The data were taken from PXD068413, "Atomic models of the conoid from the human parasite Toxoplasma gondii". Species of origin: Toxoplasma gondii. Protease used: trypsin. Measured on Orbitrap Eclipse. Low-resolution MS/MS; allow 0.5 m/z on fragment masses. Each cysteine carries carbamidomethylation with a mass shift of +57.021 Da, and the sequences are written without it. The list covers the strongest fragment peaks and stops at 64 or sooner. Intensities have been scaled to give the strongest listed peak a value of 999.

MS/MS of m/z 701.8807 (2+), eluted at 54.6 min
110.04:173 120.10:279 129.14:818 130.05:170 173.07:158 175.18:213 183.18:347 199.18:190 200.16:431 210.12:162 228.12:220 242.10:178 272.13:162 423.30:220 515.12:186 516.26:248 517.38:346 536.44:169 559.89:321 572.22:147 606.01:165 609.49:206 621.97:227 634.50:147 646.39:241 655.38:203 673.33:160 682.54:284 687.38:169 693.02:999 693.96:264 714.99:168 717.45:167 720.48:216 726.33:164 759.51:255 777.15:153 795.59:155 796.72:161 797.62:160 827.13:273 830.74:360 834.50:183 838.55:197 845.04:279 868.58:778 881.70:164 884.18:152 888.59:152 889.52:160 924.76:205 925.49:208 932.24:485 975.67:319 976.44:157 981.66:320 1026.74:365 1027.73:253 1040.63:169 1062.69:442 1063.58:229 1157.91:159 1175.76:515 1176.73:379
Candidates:
1. QVLSSEIETLQR (prob. 99%)
Error: +0.3 ppm
Matched intensity: 34%
Organism: Toxoplasma gondii
Neutral mass: 1401.747 Da
Stretches of unproven order: Q1-V2, T9-Q11
Assignments:
- 175.18: y(1) +R
- 517.38: y(4) +TLQ
- 646.39: y(5) +E
- 759.51: y(6) +I
- 888.59: y(7) +E
- 975.67: y(8) +S
- 1062.69: y(9) +S
- 1175.76: y(10) +L
- 228.12: b(2) +QV
- 210.12: b(2)-H2O
- 868.58: b(8)-H2O
- 200.16: a(2)
- 693.02: parent-H2O++
- 1063.58: y(9) 13C
- 1176.73: y(10) 13C